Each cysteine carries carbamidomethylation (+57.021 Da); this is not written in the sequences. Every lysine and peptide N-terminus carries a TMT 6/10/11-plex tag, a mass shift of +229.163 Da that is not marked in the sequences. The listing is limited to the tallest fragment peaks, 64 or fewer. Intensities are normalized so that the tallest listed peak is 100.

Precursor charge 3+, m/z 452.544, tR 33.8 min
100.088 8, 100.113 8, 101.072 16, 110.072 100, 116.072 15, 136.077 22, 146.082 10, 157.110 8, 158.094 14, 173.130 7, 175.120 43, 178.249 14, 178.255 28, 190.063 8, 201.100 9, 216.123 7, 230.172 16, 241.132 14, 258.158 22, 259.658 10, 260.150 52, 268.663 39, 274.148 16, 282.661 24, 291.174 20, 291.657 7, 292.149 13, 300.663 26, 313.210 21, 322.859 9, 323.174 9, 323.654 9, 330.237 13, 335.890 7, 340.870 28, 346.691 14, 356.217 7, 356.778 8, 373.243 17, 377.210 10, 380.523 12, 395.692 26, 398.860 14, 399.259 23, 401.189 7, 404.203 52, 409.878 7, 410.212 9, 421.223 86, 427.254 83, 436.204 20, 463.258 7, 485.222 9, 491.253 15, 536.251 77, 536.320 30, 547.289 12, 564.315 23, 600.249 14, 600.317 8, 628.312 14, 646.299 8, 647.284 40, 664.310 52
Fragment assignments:
175.120,y1 +R
485.222,y3 +YM(+15.99)
600.249,y4 +D
377.210,b1 +M(+15.99)
491.253,b2 +N
628.312,b3 +H
436.204,b5^2 +QD
157.110,y1-H2O
158.094,y1-NH3
258.158,y2-CH4SO
421.223,y3-CH4SO
536.251,y4-CH4SO
664.310,y5-CH4SO
427.254,b2-CH4SO
564.315,b3-CH4SO
463.258,a2
600.317,a3
101.072,imm. Q
110.072,imm. H
136.077,imm. Y
230.172,cleaved tag
Interpretation: M(+15.99)NHQDYM(+15.99)R (confidence 99%)
Modified residues: oxidation on M1 and oxidation on M7
Molecular formula: C52[13C]4H87N16[15N]O18S2
Calculated mass: 1354.5961 Da
Bonds covered: 6 of 7
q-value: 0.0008
Source protein: tRNA-specific adenosine deaminase (tadA, B8FXX4)
Position in protein: 1-8
Precursor neutral mass: 1354.610 Da
Order not fixed by the main ion series: Y6-M7

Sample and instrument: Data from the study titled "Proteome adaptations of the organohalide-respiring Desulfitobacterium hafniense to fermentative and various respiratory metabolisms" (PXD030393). Sampled organism(s): Desulfitobacterium hafniense DCB-2. The sample: strain: DCB-2; material: cells; extract: OFF-Gel peptide fraction; fraction: 09. Proteolysis: trypsin. Fragmentation was carried out by HCD, with Orbitrap Fusion Lumos as the instrument.